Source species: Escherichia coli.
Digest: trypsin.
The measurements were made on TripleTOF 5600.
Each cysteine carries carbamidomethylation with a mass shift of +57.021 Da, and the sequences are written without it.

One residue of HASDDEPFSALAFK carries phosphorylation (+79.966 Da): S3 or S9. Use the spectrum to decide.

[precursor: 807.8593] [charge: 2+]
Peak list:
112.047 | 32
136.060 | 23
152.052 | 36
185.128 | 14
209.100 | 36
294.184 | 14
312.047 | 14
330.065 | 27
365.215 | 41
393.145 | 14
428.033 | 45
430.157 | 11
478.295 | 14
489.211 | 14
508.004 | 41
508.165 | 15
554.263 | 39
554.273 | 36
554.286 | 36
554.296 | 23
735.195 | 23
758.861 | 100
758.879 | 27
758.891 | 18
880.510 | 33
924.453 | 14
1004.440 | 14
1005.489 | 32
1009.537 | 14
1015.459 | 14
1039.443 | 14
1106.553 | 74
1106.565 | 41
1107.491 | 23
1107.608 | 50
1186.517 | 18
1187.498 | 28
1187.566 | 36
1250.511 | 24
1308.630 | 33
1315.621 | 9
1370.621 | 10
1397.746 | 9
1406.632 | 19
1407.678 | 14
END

S3 carries the modification: HAS(+79.97)DDEPFSALAFK. A fit to b_6+ at 735.195, y_8+ at 880.510 and y_9+ at 1009.537 is obtained with S3 and not with S9.

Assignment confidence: confident, 99%
Explained peaks: 209.100 (b_2+), 294.184 (y_2+), 365.215 (y_3+), 393.145 (b_4-H3PO4+), 478.295 (y_4+), 554.273 (y_10-NH3++), 735.195 (b_6+), 758.861 (prec-H3PO4++), 880.510 (y_8+), 1009.537 (y_9+), 1106.553 (y_10-H2O+), 1308.630 (y_12-H3PO4+), 1370.621 (b_13-H3PO4+)